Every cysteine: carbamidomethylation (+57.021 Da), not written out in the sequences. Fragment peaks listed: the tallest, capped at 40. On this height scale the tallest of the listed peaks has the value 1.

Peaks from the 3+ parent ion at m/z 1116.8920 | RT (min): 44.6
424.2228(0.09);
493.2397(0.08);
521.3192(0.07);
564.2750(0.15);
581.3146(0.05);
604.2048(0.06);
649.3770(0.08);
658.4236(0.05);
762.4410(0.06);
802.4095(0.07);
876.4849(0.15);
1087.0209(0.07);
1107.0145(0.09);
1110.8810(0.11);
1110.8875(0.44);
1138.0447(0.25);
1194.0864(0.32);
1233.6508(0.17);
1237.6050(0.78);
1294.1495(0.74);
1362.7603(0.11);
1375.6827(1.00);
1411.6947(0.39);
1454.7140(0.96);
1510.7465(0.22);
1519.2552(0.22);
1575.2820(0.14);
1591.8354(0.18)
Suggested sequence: QALQSAYLSLTSESDYTEKDLENLQNLFK
Reliability: good
Elemental formula: C147H230N36O53
Share of listed intensity explained: 66%
Bond coverage: 9 of 28
Measured neutral mass: 3347.654 Da
Peak assignments:
| m/z | ion |
|---|---|
| 1375.6827 | y23++ |
| 1454.7140 | y25++ |
| 1237.6050 | y21++ |
| 1294.1495 | y22++ |
| 1194.0864 | y20++ |
| 1591.8354 | y13 |
| 1233.6508 | y10 |
| 1575.2820 | y27++ |
| 1110.8810 | p-H2O+++ |
| 1107.0145 | b20-H2O++ |
| 424.2228 | b4-NH3 |
| 1087.0209 | y18++ |

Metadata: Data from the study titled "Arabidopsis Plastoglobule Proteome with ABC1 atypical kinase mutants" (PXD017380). The sample derives from Arabidopsis thaliana. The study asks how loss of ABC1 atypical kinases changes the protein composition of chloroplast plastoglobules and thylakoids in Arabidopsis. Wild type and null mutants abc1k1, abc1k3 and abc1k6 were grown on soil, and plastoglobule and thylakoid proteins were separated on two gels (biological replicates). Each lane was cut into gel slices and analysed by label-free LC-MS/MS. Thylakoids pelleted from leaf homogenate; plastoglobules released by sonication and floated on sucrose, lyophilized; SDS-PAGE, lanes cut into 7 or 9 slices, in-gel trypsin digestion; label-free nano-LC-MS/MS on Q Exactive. The digest was prepared with trypsin. The data come from Q Exactive.